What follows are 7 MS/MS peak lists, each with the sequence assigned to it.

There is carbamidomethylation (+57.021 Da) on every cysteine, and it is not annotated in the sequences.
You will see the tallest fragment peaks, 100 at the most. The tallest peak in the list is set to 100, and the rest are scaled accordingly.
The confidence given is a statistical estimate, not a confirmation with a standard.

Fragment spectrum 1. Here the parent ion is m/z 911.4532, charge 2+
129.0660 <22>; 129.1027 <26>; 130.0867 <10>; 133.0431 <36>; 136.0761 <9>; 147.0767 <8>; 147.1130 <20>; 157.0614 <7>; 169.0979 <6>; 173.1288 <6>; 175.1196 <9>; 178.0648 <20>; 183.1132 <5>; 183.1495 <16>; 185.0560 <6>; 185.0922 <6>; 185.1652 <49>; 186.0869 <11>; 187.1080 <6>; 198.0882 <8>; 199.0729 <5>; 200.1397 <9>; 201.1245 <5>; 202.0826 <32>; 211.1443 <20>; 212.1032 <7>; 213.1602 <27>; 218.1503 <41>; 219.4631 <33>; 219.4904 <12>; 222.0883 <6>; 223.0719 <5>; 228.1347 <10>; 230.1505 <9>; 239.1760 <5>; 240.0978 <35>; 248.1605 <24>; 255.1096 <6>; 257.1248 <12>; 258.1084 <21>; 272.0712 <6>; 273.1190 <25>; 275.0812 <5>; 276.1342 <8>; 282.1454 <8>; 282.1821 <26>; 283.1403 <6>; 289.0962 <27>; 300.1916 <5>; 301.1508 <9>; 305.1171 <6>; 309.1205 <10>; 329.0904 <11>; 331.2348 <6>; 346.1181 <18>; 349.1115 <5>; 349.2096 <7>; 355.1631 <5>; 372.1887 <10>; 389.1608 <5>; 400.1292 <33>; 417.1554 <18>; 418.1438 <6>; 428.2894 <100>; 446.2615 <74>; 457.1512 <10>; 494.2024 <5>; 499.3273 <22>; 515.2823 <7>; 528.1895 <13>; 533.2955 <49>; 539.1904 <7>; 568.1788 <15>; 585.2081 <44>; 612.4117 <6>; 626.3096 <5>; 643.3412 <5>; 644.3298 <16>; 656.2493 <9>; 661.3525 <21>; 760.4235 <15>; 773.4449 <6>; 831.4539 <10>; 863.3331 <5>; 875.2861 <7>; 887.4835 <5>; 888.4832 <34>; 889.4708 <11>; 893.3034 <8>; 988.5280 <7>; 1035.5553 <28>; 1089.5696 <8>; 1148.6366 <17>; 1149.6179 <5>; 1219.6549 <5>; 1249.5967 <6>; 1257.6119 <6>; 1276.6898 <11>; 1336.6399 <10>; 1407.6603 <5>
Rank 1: EQCQGALFGAVQSPTTK (prob. 0.90)
Calculated monoisotopic mass: 1820.8727 Da; Backbone bonds with an ion: 15 of 16
Explained peaks: y1 = 147.1130 | y2 = 248.1605 | y3 = 349.2096 | y4 = 446.2615 | y5 = 533.2955 | y6 = 661.3525 | y7 = 760.4235 | y8 = 831.4539 | y9 = 888.4832 | y10 = 1035.5553 | y11 = 1148.6366 | y12 = 1219.6549 | y13 = 1276.6898 | b2 = 258.1084 | b3 = 418.1438 | y1-H2O = 129.1027 | y1-NH3 = 130.0867 | y2-H2O = 230.1505 | y5-H2O = 515.2823 | y6-H2O = 643.3412 | y6-NH3 = 644.3298 | b2-H2O = 240.0978 | b3-H2O = 400.1292 | b4-H2O = 528.1895 | b5-H2O = 585.2081 | b6-H2O = 656.2493 | internal GAV = 228.1347 | internal QGA = 257.1248 | internal FGA = 276.1342 | internal CQG = 346.1181 | internal QCQ = 417.1554 | imm(C(cam)) = 133.0431

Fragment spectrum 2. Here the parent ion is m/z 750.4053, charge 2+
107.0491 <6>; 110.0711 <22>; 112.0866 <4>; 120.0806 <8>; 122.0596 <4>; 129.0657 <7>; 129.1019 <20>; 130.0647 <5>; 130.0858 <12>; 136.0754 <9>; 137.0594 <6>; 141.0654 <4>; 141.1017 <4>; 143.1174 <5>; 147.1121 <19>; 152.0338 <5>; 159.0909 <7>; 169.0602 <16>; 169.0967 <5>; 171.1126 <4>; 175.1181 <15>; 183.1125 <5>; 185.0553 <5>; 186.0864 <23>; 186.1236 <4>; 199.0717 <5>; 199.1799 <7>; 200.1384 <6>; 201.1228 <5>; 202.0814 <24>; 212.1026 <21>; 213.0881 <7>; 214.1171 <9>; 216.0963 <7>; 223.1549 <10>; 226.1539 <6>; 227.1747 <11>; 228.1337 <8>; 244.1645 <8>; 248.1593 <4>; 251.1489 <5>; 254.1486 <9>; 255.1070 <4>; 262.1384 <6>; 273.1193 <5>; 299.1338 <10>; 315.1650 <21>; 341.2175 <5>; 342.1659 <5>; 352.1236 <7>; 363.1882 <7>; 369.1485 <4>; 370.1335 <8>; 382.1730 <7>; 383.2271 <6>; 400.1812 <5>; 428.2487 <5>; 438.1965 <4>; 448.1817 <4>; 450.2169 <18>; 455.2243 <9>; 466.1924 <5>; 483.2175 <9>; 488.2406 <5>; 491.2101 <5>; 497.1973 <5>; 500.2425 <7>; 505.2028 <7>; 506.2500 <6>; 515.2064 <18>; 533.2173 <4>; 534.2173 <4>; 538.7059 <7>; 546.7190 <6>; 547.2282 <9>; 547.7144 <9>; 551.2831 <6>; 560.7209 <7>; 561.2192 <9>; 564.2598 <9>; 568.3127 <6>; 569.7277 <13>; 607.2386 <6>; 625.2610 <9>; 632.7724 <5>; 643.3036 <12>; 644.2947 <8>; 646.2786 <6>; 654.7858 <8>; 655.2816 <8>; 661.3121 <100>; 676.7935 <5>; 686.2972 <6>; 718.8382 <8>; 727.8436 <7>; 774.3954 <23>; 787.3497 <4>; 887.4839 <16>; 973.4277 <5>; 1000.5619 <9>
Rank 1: GQSNLILLPNSTDK (prob. 0.99)
Calculated monoisotopic mass: 1498.7991 Da; Backbone bonds with an ion: 11 of 13
Explained peaks: y1 = 147.1121 | y2 = 262.1384 | y3 = 363.1882 | y4 = 450.2169 | y5 = 564.2598 | y6 = 661.3121 | y7 = 774.3954 | y8 = 887.4839 | y9 = 1000.5619 | b2 = 186.0864 | b3 = 273.1193 | b5 = 500.2425 | y1-H2O = 129.1019 | y1-NH3 = 130.0858 | y5-NH3 = 547.2282 | y6-H2O = 643.3036 | b2-NH3 = 169.0602 | b3-H2O = 255.1070 | b4-H2O = 369.1485 | b4-NH3 = 370.1335 | b5-NH3 = 483.2175 | internal PNS = 299.1338 | internal SNL = 315.1650 | internal NLI = 341.2175 | internal PNST = 400.1812 | internal SNLI = 428.2487 | internal PNSTD = 515.2064

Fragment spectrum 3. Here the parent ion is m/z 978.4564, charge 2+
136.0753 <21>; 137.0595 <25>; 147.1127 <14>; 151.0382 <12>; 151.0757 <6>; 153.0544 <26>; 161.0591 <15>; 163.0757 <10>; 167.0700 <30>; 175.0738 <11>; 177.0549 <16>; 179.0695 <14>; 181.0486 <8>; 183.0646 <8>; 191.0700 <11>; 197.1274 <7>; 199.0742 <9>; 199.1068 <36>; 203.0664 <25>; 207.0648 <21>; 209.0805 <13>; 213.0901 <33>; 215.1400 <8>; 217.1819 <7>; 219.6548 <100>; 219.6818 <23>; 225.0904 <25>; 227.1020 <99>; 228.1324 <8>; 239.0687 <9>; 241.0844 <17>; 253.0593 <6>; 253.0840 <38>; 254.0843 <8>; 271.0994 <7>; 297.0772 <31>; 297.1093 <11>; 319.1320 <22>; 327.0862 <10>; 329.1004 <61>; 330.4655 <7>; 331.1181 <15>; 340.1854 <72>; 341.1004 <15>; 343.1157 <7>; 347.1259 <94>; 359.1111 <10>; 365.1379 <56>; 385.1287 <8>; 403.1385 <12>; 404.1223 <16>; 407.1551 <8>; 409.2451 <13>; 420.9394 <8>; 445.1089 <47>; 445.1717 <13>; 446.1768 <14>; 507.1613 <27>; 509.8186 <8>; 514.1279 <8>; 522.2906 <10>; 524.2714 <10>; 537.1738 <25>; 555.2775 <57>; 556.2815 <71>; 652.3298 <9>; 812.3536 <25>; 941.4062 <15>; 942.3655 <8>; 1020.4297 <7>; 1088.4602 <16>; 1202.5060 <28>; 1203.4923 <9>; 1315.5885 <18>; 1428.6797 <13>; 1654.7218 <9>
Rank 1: SDVPELLNFECGADYVK (prob. 0.90)
Calculated monoisotopic mass: 1954.8982 Da; Backbone bonds with an ion: 11 of 16
Explained peaks: y1 = 147.1127 | y3 = 409.2451 | y4 = 524.2714 | y6 = 652.3298 | y7 = 812.3536 | y8 = 941.4062 | y9 = 1088.4602 | y10 = 1202.5060 | y11 = 1315.5885 | y12 = 1428.6797 | b2 = 203.0664 | a2 = 175.0738 | imm(Y) = 136.0753

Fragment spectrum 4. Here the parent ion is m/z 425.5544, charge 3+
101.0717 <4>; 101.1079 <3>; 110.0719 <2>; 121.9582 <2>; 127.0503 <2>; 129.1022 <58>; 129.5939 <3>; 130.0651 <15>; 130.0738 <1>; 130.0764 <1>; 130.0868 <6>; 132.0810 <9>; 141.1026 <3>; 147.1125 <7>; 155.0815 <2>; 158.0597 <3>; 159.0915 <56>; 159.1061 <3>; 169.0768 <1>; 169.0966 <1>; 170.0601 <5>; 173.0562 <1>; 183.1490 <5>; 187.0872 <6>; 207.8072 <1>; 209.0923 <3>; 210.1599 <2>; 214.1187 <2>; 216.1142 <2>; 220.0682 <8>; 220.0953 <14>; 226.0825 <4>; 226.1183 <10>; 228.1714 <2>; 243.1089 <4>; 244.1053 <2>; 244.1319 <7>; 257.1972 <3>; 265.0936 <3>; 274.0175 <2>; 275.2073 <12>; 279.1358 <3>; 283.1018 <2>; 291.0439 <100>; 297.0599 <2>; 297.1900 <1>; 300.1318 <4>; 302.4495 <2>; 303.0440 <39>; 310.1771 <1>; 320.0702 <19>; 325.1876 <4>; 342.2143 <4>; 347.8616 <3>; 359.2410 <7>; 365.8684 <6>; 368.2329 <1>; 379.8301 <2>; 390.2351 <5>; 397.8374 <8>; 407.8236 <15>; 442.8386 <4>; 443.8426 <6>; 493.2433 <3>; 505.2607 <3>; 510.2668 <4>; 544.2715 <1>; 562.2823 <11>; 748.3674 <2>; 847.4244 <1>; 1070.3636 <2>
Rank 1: KVNQGWGDDKK (prob. 0.99)
Calculated monoisotopic mass: 1273.6415 Da; Backbone bonds with an ion: 8 of 10
Explained peaks: y1 = 147.1125 | y2 = 275.2073 | y3 = 390.2351 | y4 = 505.2607 | y5 = 562.2823 | y6 = 748.3674 | b2 = 228.1714 | b3 = 342.2143 | y1-H2O = 129.1022 | y1-NH3 = 130.0868 | y2-H2O = 257.1972 | y2-NH3++ = 129.5939 | y4-H2O++ = 244.1319 | y5-H2O = 544.2715 | b2-H2O = 210.1599 | b3-NH3 = 325.1876 | b5-NH3 = 510.2668 | a1 = 101.1079 | internal NQG = 300.1318 | imm(Q) = 101.0717 | imm(W) = 159.0915

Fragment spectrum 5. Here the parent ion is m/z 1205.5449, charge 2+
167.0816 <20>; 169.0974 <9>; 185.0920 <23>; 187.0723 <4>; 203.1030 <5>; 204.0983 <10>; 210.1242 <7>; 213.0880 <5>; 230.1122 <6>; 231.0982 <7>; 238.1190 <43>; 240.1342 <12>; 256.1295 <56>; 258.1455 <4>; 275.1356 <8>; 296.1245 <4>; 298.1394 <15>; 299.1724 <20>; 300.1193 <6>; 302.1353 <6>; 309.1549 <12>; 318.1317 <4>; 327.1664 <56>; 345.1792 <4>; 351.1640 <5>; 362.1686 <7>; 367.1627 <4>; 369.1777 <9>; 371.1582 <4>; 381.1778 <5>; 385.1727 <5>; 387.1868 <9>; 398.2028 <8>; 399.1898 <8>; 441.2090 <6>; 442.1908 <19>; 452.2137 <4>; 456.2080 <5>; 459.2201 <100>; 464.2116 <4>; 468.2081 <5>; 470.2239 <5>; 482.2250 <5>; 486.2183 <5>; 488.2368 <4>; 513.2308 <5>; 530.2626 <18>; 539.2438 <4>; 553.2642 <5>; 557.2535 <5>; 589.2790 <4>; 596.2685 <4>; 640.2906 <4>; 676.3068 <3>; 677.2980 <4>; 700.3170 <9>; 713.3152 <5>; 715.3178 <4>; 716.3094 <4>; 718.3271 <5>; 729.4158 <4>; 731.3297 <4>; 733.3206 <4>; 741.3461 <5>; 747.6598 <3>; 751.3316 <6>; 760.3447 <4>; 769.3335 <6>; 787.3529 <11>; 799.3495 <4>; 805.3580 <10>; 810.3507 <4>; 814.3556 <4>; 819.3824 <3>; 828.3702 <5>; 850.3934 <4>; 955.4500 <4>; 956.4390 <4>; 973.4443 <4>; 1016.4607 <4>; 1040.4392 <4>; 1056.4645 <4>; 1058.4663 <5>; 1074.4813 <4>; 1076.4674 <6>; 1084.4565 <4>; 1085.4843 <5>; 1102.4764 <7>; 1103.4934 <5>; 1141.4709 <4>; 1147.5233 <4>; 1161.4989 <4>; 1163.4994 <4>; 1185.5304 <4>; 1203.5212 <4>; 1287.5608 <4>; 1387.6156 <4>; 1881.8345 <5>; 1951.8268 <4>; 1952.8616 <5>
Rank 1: EKETTESPAETTTGTSTEAPSAAN (prob. 0.99)
Calculated monoisotopic mass: 2409.0667 Da; Backbone bonds with an ion: 15 of 23
Explained peaks: y2 = 204.0983 | y3 = 275.1356 | y4 = 362.1686 | y5 = 459.2201 | y6 = 530.2626 | y8 = 760.3447 | b2 = 258.1455 | b3 = 387.1868 | b4 = 488.2368 | b5 = 589.2790 | b6 = 718.3271 | b7 = 805.3580 | b9 = 973.4443 | b10 = 1102.4764 | b11 = 1203.5212 | b19 = 1951.8268 | y2-NH3 = 187.0723 | y5-H2O = 441.2090 | y5-NH3 = 442.1908 | y6-NH3 = 513.2308 | b2-H2O = 240.1342 | b3-H2O = 369.1777 | b4-H2O = 470.2239 | b6-H2O = 700.3170 | b7-H2O = 787.3529 | b9-H2O = 955.4500 | b9-NH3 = 956.4390 | b10-NH3 = 1085.4843 | b11-H2O = 1185.5304 | b12-NH3 = 1287.5608 | b13-H2O = 1387.6156 | b20-NH3++ = 1016.4607 | internal SAA = 230.1122 | internal SPA-H2O = 238.1190 | internal SPA = 256.1295 | internal PAE = 298.1394 | internal TES-H2O = 300.1193 | internal AET = 302.1353 | internal TES = 318.1317 | internal APSA = 327.1664 | internal ESPA = 385.1727 | internal PAET = 399.1898

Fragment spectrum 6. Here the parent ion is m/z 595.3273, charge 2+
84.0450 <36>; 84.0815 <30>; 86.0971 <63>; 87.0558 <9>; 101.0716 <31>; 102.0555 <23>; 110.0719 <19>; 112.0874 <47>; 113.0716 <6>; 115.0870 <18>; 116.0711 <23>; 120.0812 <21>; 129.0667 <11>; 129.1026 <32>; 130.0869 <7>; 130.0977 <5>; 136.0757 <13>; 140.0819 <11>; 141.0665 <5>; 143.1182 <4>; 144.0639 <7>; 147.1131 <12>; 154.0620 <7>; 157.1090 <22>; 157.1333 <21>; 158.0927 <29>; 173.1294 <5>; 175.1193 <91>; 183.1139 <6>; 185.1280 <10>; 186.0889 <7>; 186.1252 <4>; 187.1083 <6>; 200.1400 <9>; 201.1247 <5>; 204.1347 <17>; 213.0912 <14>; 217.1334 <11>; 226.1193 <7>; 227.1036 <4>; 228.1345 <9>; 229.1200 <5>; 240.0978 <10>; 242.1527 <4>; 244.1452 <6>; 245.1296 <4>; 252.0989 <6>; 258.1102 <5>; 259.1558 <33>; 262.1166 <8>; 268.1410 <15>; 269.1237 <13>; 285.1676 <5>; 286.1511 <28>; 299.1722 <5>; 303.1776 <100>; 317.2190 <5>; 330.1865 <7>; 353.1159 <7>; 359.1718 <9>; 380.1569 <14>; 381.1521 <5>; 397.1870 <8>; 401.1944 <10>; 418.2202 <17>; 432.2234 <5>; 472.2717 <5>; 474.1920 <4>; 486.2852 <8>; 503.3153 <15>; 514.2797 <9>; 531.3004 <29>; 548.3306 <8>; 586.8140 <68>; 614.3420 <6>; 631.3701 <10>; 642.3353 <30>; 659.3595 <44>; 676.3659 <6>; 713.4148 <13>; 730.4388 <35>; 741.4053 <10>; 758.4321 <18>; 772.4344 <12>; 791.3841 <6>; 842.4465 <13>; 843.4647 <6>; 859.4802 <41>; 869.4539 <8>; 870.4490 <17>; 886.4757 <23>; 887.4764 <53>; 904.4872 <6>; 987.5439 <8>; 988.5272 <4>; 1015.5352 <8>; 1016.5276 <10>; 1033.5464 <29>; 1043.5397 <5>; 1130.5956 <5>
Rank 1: RFNIQVEQR (prob. 0.99)
Calculated monoisotopic mass: 1188.6364 Da; Backbone bonds with an ion: 8 of 8
Explained peaks: y1 = 175.1193 | y2 = 303.1776 | y3 = 432.2234 | y6 = 772.4344 | y7 = 886.4757 | y8 = 1033.5464 | b3 = 418.2202 | b4 = 531.3004 | b5 = 659.3595 | b5++ = 330.1865 | b6 = 758.4321 | b7 = 887.4764 | b8 = 1015.5352 | y1-H2O = 157.1090 | y1-NH3 = 158.0927 | y2-H2O = 285.1676 | y2-NH3 = 286.1511 | y8-NH3 = 1016.5276 | b3-NH3 = 401.1944 | b4-NH3 = 514.2797 | b5-NH3 = 642.3353 | b6-NH3 = 741.4053 | b7-NH3 = 870.4490 | a5 = 631.3701 | a6 = 730.4388 | a7 = 859.4802 | a8 = 987.5439 | p-NH3++ = 586.8140 | internal NI-CO = 200.1400 | internal VE-CO = 201.1247 | internal NI = 228.1345 | internal VE = 229.1200 | internal EQ-H2O = 240.0978 | internal IQ = 242.1527 | internal EQ = 258.1102 | internal FN = 262.1166 | imm(E-H2O) = 84.0450 | imm(L/I) = 86.0971 | imm(N) = 87.0558 | imm(Q) = 101.0716 | imm(E) = 102.0555 | imm(R-NH3) = 112.0874 | imm(F) = 120.0812

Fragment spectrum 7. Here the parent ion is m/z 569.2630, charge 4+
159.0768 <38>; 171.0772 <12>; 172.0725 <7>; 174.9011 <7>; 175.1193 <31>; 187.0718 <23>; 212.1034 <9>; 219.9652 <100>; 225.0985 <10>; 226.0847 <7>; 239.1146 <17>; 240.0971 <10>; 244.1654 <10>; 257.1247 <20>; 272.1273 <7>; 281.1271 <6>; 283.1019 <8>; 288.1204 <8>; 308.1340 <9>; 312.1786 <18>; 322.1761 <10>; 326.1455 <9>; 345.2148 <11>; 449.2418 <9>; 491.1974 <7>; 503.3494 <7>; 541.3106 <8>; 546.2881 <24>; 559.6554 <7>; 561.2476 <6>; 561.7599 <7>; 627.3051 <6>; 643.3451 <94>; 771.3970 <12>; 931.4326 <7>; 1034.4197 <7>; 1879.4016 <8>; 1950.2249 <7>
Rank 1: DATSQENGQSTQQQQPPHHR (prob. 0.90)
Calculated monoisotopic mass: 2273.0169 Da; Backbone bonds with an ion: 8 of 19
Explained peaks: y1 = 175.1193 | y2 = 312.1786 | y3 = 449.2418 | y4 = 546.2881 | y5 = 643.3451 | y5++ = 322.1761 | y6 = 771.3970 | b2 = 187.0718 | b3 = 288.1204 | a2 = 159.0768 | internal NG = 172.0725 | internal QQ = 257.1247

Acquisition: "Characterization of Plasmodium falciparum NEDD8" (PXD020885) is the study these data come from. The sample comes from Saccharomyces cerevisiae. Experimental condition: strain: BY4741; material: anti-HA immunoprecipitate of cell lysate; genotype: rub1 deletion expressing HA-tagged P. falciparum NEDD8; treatment: anti-HA immunoprecipitation; medium: YPD; extract: in-gel tryptic digest. The protein sample was treated with trypsin for digestion. Fragmentation: HCD; instrument: Q Exactive HF.